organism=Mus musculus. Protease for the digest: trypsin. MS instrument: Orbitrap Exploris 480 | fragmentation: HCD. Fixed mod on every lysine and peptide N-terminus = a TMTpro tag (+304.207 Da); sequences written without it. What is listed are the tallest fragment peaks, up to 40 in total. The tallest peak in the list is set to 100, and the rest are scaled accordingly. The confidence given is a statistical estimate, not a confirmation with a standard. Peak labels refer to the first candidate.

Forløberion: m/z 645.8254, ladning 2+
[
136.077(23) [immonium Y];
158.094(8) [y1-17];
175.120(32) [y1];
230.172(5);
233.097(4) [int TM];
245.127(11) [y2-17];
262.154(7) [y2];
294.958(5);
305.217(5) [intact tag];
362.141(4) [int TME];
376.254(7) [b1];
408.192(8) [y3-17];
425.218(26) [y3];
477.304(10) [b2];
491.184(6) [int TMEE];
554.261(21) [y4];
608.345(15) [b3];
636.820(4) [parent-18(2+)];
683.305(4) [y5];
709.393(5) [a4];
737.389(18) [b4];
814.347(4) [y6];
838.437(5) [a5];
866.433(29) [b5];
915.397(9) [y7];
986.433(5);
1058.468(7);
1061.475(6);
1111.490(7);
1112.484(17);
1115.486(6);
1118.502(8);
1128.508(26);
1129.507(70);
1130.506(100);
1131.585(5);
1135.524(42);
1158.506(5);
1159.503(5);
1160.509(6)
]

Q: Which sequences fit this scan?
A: ATMEEYSR
ID confidence: 99%
Runners-up: none